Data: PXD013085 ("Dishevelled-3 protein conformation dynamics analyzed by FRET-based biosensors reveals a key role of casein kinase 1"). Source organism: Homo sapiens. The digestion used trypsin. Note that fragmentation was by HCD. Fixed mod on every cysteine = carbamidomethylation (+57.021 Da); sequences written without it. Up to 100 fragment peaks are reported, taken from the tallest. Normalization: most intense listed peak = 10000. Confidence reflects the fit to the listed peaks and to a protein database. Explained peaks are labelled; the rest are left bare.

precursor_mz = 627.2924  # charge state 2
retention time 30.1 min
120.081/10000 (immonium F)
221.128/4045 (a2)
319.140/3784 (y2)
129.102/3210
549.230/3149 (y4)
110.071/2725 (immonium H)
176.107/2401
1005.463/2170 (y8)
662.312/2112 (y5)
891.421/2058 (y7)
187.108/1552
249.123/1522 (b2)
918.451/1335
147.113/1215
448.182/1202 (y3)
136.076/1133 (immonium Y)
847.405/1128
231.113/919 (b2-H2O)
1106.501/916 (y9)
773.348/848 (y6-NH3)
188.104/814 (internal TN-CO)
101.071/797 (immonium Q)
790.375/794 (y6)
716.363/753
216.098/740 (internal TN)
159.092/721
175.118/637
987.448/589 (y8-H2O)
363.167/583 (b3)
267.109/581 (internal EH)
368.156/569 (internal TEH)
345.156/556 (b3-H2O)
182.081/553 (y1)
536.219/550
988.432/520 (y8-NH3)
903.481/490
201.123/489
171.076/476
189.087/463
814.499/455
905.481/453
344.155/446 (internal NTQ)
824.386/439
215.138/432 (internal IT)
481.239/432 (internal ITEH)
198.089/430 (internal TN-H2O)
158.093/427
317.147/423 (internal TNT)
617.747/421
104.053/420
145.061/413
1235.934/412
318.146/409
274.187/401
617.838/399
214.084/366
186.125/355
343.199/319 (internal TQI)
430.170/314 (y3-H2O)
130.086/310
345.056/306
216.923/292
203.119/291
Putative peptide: FTNTQITEHY (prob. 99%)
PTMs: none; Chemical formula: C56H80N14O19; Precursor mass error: -1.7 ppm; Matched intensity: 68%; Species: Homo sapiens; Specificity: one end was not made by the enzyme; Stretches of unproven order: none